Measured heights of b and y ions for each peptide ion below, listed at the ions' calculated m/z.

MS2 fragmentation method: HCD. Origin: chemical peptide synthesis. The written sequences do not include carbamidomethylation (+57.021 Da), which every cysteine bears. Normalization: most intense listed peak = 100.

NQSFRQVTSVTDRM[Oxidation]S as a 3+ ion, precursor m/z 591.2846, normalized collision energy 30
106.0499 4.0 [y1]
243.1088 34.0 [b2]
313.1341 6.0 [y5²⁺]
330.1408 4.0 [b3]
362.6683 5.0 [y6²⁺]
381.1881 17.0 [b6²⁺]
409.1864 10.0 [y3]
430.7223 5.0 [b7²⁺]
456.7082 3.0 [y8²⁺]
481.2462 6.0 [b8²⁺]
524.2133 14.0 [y4]
524.7621 2.0 [b9²⁺]
625.2610 75.0 [y5]
633.3104 3.0 [b5]
648.3223 7.0 [y11²⁺]
721.8564 17.0 [y12²⁺]
724.3294 21.0 [y6]
761.3689 12.0 [b6]
765.3725 100.0 [y13²⁺]
811.3615 49.0 [y7]
829.4017 5.0 [y14²⁺]
860.4373 13.0 [b7]
912.4091 33.0 [y8]
961.4850 5.0 [b8]
1048.5171 6.0 [b9]

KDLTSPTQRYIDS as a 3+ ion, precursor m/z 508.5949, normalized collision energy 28
106.0499 67.0 [y1]
221.0768 65.0 [y2]
357.2133 9.0 [b3]
372.2003 6.0 [b7²⁺]
458.2609 9.0 [b4]
490.2458 22.0 [y8²⁺]
514.2802 22.0 [b9²⁺]
545.2930 42.0 [b5]
595.8118 47.0 [b10²⁺]
652.3539 79.0 [b11²⁺]
698.3412 9.0 [y12²⁺]
709.8674 100.0 [b12²⁺]
781.3839 30.0 [y6]
882.4316 14.0 [y7]

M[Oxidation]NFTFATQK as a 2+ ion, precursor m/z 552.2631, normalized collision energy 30
147.1128 23.0 [y1]
262.0856 51.0 [b2]
275.1714 17.0 [y2]
376.2191 32.0 [y3]
409.1540 34.0 [b3]
447.2562 32.0 [y4]
510.2017 5.0 [b4]
594.3246 58.0 [y5]
657.2701 1.0 [b5]
695.3723 100.0 [y6]
842.4407 60.0 [y7]
956.4836 22.0 [y8]

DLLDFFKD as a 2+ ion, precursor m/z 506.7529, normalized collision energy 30
134.0448 5.0 [y1]
229.1183 100.0 [b2]
262.1397 55.0 [y2]
342.2024 6.0 [b3]
392.6974 4.0 [y6²⁺]
409.2082 28.0 [y3]
457.2293 5.0 [b4]
556.2766 32.0 [y4]
604.2977 2.0 [b5]
671.3035 71.0 [y5]
784.3876 96.0 [y6]

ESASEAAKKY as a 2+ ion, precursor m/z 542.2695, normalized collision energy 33
182.0812 52.6 [y1]
217.0819 59.8 [b2]
288.1190 57.7 [b3]
310.1761 91.7 [y2]
398.7136 57.7 [y7²⁺]
434.2322 33.0 [y8²⁺]
438.2711 56.7 [y3]
451.7325 27.8 [b9²⁺]
477.7482 73.2 [y9²⁺]
509.3082 51.6 [y4]
580.3453 100.0 [y5]
709.3879 47.4 [y6]
796.4199 90.7 [y7]
867.4570 81.4 [y8]
902.4578 25.8 [b9]
954.4891 25.8 [y9]

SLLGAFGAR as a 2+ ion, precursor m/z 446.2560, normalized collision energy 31
175.1190 8.0 [y1]
201.1234 48.0 [b2]
303.1775 8.0 [y3]
314.2074 2.0 [b3]
346.1979 3.0 [y7²⁺]
450.2459 16.0 [y4]
521.2831 15.0 [y5]
578.3045 100.0 [y6]
691.3886 84.0 [y7]

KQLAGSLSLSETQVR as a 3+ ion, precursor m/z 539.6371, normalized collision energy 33
175.1190 10.0 [y1]
252.1505 1.0 [y4²⁺]
257.1608 3.0 [b2]
274.1874 6.0 [y2]
360.1878 1.0 [y6²⁺]
370.2449 3.0 [b3]
393.2294 5.0 [b8²⁺]
402.2459 8.0 [y3]
416.7298 1.0 [y7²⁺]
441.2820 4.0 [b4]
493.2875 3.0 [b10²⁺]
498.3035 3.0 [b5]
503.2936 40.0 [y4]
585.3355 22.0 [b6]
632.3362 33.0 [y5]
672.3619 2.0 [b13²⁺]
698.4196 15.0 [b7]
719.3682 100.0 [y6]
785.4516 23.0 [b8]
832.4523 16.0 [y7]
898.5356 4.0 [b9]
919.4843 13.0 [y8]

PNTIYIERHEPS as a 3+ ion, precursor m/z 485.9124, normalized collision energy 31
106.0499 7.0 [y1]
203.1026 100.0 [y2]
212.1030 22.0 [b2]
313.1506 15.0 [b3]
332.1452 1.0 [y3]
377.6776 1.0 [y6²⁺]
426.2347 4.0 [b4]
434.2196 4.0 [y7²⁺]
469.2041 2.0 [y4]
494.2665 2.0 [b8²⁺]
515.7513 16.0 [y8²⁺]
562.7960 9.0 [b9²⁺]
572.2933 9.0 [y9²⁺]
589.2980 3.0 [b5]
622.8171 16.0 [y10²⁺]
625.3052 5.0 [y5]
627.3173 19.0 [b10²⁺]
679.8386 26.0 [y11²⁺]
754.3478 11.0 [y6]
867.4319 10.0 [y7]
987.5258 2.0 [b8]
1030.4952 19.0 [y8]
1143.5793 4.0 [y9]